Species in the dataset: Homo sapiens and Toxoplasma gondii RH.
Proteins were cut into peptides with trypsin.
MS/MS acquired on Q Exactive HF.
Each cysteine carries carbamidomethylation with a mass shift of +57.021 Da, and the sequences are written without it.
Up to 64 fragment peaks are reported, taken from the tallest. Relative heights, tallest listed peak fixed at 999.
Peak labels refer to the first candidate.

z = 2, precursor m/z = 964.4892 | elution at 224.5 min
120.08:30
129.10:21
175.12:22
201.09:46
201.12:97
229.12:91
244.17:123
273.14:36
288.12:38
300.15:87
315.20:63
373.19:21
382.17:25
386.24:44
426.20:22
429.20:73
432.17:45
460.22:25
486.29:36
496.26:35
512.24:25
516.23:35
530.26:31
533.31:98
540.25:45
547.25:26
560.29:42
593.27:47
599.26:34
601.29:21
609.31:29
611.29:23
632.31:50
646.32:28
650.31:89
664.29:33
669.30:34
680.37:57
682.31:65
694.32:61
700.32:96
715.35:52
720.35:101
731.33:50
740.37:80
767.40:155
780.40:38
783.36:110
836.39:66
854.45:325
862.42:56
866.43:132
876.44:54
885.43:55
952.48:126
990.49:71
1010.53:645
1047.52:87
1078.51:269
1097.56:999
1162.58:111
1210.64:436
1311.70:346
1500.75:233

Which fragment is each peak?
immonium F 120.08, y1-H2O 129.10, internal AE 201.09, a2 201.12, b2 229.12, y2 244.17, internal AES 288.12, b3 300.15, y3 315.20, y4 386.24, b4 429.20, b5 516.23, y5 533.31, b6-H2O 599.26, y6 680.37, b7-H2O 700.32, y8 854.45, y10 1010.53, y11 1097.56, y12 1210.64, y13 1311.70

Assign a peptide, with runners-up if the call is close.
DIAESTTLSGVSSFFAAPK (prob. 99%)

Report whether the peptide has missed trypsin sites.
No, none.